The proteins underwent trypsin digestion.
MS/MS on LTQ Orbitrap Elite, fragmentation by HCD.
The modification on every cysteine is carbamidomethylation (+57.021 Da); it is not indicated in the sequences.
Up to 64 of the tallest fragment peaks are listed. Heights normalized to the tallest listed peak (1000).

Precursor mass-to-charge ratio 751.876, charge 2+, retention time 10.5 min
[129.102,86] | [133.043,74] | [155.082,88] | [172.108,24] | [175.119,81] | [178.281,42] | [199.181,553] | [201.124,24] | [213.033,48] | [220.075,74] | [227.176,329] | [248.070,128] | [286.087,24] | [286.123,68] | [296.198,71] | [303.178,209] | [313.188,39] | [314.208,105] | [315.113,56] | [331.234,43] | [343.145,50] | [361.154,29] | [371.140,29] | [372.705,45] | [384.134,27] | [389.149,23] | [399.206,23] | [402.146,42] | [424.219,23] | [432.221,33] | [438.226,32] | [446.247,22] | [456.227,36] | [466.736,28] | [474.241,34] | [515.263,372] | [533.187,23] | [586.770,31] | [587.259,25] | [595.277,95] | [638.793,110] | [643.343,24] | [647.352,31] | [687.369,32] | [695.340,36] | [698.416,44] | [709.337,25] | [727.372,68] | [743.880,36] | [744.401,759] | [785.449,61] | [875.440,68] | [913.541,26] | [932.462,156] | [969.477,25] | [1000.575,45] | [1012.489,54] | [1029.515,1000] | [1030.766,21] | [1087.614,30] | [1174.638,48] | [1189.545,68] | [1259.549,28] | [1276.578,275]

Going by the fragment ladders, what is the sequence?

The uncharged mass of the precursor at m/z 751.876 (2+) is 1501.737 Da.

The y series goes from the C-terminus, and its starting value is water plus a proton (19.018):
y1 175.119: +156.101 = R
y2 303.178: +128.059 = Q
y3 432.221: +129.043 = E
y5 647.352: +215.131 = maybe K + S; order not shown
y6 744.401: +97.049 = P
y7 875.440: +131.039 = M
y8 932.462: +57.022 = G
y9 1029.515: +97.053 = P
y10 1189.545: +160.030 = C(+57.02)
y11 1276.578: +87.033 = S
Between the last y ion and the whole peptide (MH+): 226.17 = a gap consistent with L/I + L/I

The b-ion series, read from the N-terminus, with a start of 1.007 (one proton):
b2 227.176: +226.169 = a gap consistent with L/I + L/I
b3 314.208: +87.032 = S
b4 474.241: +160.033 = C(+57.02)

Result: <226.169>SCPGMP<215.131>EQR, incomplete where a mass is shown.

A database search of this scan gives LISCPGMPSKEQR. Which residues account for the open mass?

- LI: calculated 226.168, observed 226.169
- SK: calculated 215.127, observed 215.131
The whole peptide comes to 1501.738 Da, against 1501.737 measured.

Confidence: 99%
Annotation:
133.043: imm. C(cam)
155.082: internal PG
175.119: y1
199.181: a2
201.124: internal IS
220.075: internal SC-CO
227.176: b2
248.070: internal SC
286.123: internal PGM
296.198: b3-H2O
303.178: y2
313.188: internal PSK
314.208: b3
315.113: internal CPG
343.145: internal ISC-H2O
361.154: internal ISC
372.705: y6²⁺
402.146: internal SCPG
432.221: y3
438.226: y7²⁺
446.247: a4
456.227: b4-H2O
466.736: y8²⁺
474.241: b4
515.263: y9²⁺
586.770: y10-NH3²⁺
595.277: y10²⁺
638.793: y11²⁺
647.352: y5
695.340: y12²⁺
727.372: y6-NH3
744.401: y6
875.440: y7
932.462: y8
1012.489: y9-NH3
1029.515: y9
1189.545: y10
1259.549: y11-NH3
1276.578: y11